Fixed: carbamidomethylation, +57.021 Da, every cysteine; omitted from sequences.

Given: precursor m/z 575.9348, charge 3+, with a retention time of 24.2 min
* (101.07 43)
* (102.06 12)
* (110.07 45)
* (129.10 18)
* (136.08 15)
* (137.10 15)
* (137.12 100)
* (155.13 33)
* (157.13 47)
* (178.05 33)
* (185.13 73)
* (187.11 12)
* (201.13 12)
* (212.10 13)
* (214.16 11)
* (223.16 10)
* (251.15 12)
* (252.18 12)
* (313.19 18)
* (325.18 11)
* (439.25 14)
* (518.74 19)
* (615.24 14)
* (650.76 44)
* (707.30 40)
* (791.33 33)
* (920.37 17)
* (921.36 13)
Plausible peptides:
1. LAQLAGDHECGSSSQR[Label:13C(6)15N(4)] | 90%
Formula: C61[13C]6H110N20[15N]4O27S | Explained intensity: 52% | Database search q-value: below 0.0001 | Neutral mass: 1724.783 Da
Fragment assignments: b2+ = 185.13 | a2+ = 157.13 | immonium H = 110.07 | y12++ = 650.76 | immonium Q = 101.07 | b14++ = 707.30 | y7+ = 791.33 | b3+ = 313.19 | y8+ = 920.37 | y11++ = 615.24 | immonium E = 102.06

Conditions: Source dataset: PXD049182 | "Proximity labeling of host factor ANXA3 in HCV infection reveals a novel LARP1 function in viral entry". Experimental condition: organism: Homo sapiens; hepatitis C virus; strain: Huh7.5; material: cell lysate streptavidin pull-down; extract: biotinylated proteins, streptavidin enrichment, in-gel trypsin digest. The proteins were cleaved with trypsin. Spectra from Q Exactive, fragmentation method HCD.